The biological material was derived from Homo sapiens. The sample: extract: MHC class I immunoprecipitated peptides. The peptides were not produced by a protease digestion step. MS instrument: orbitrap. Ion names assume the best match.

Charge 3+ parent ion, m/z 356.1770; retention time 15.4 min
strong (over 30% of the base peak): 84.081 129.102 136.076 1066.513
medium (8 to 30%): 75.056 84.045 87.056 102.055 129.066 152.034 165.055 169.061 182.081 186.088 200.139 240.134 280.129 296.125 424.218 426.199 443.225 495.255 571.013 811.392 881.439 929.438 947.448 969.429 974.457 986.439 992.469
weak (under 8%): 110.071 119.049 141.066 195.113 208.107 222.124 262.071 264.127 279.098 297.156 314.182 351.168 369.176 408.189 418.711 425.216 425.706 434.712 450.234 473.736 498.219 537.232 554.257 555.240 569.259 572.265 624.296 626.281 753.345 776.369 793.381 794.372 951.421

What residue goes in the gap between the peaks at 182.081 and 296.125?
Difference 114.044, in line with asparagine (N) (residue mass 114.043).

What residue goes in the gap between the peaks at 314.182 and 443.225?
Observed 129.043, residue mass 129.043, matched to glutamate (E).

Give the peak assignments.
84.045: immonium E-H2O | 84.081: immonium K-NH3 | 87.056: immonium N | 102.055: immonium E | 136.076: immonium Y | 169.061: b2-NH3+ | 182.081: y1+ | 186.088: b2+ | 279.098: y2-NH3+ | 296.125: y2+ | 297.156: b3-NH3+ | 314.182: b3+ | 424.218: y3+ | 425.216: b4-H2O+ | 426.199: b4-NH3+ | 434.712: b8-NH3++ | 443.225: b4+ | 495.255: y4+ | 554.257: b5-H2O+ | 555.240: b5-NH3+ | 572.265: b5+ | 624.296: y5+ | 626.281: b6-NH3+ | 753.345: y6+ | 881.439: y7+ | 992.469: y8-NH3+ | 1066.513: prec+

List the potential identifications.
GQKEEAKNY
Match confidence: 0.98

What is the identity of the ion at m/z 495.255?
The peak at m/z 495.255 belongs to y4+, i.e. the last 4 residues (AKNY), charge 1+.

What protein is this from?
Spartin (SPART, Q8N0X7), residues 37 to 45.

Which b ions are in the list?
b2, b3, b4 and b5.